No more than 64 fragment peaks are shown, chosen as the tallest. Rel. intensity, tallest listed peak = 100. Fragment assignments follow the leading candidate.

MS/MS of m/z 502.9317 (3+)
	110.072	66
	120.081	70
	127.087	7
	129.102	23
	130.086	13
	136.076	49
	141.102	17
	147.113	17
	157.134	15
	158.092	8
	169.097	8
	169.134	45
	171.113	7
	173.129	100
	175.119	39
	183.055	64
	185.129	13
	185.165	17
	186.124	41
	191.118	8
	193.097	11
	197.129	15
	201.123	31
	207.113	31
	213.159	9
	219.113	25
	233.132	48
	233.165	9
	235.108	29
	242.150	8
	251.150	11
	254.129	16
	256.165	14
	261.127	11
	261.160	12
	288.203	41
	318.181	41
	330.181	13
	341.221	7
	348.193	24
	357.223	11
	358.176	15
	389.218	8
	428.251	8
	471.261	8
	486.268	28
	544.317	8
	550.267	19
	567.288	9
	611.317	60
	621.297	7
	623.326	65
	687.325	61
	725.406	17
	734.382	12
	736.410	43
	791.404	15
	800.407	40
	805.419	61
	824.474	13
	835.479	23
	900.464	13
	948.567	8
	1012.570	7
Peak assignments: imm(H) 110.07; imm(F) 120.08; y1-NH3 158.09; y1 175.12; b2-CH4SO 197.13; a2 233.13; b2 261.13; int LSF-H2O 330.18; int LSF 348.19; y3-CH4SO 357.22; y4-CH4SO 486.27; b5-CH4SO 544.32; y4 550.27; y5-CH4SO 623.33; y5 687.33; y6-CH4SO 736.41; y6 800.41; y7-CH4SO 835.48; y8-CH4SO 948.57; y8 1012.57
First choice: M[Oxidation]LSFLVLHEM[Oxidation]VR
Confidence in the match: 99%
Modifications: oxidation on M1 and oxidation on M10; Chemical formula: C67H111N17O18S2; Error: -0.1 ppm; Bond coverage: 6 of 11

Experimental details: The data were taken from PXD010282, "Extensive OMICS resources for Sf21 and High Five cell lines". Organisms in this study: Spodoptera frugiperda and Trichoplusia ni. Sample details: strain: Sf21; material: cells; extract: tryptic peptides, high pH reversed-phase prefractionated; method: MaxQuant Andromeda peak list, HCD FTMS. Digestion: trypsin. Where isotope peaks gave a fragment's charge, it was converted to its singly charged m/z.